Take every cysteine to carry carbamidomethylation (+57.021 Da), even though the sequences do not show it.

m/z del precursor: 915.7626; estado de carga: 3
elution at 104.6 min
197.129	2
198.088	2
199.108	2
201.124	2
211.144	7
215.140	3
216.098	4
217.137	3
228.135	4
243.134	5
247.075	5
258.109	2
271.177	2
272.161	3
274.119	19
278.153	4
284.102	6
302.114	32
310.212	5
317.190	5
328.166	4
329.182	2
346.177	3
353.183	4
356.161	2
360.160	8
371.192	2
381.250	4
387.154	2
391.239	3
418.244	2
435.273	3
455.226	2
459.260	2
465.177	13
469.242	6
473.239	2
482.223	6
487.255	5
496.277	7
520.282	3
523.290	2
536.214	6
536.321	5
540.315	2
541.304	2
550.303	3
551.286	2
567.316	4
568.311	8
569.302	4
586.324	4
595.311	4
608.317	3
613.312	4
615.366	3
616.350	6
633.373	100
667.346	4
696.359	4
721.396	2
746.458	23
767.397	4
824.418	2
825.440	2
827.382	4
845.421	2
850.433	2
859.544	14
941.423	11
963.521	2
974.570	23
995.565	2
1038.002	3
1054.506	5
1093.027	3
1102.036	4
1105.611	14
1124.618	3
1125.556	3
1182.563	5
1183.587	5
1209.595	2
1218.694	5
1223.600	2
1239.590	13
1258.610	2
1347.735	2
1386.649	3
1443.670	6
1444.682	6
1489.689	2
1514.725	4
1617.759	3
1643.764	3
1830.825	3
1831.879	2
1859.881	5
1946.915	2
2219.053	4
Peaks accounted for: 278.153: y2 +MK, 391.239: y3 +L, 520.282: y4 +E, 667.346: y5 +F, 827.382: y6 +C, 941.423: y7 +N, 1054.506: y8 +L, 1125.556: y9 +A, 1182.563: y10 +G, 1239.590: y11 +G, 1386.649: y12 +F, 1443.670: y13 +G, 1514.725: y14 +A, 1643.764: y15 +E, 302.114: b2 +DW, 465.177: b3 +Y, 536.214: b4 +A, 845.421: b7 +PIV, 284.102: b2-H2O, 274.119: a2, 258.109: int. ADA, 310.212: int. PIV, 381.250: int. APIV, 387.154: int. ADAE, 496.277: int. PIVAD, 567.316: int. PIVADA, 1444.682: y13 13C
Best match: DWYAPIVADAEAGFGGALNCFELMK
ID confidence: high
Mods: only the fixed ones; Cleavages seen: 18 of 24; Residues whose order the peaks leave open: D1-W2, P5-V7, A8-A10, M24-K25

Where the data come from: Protease: trypsin. The fragmentation method was HCD.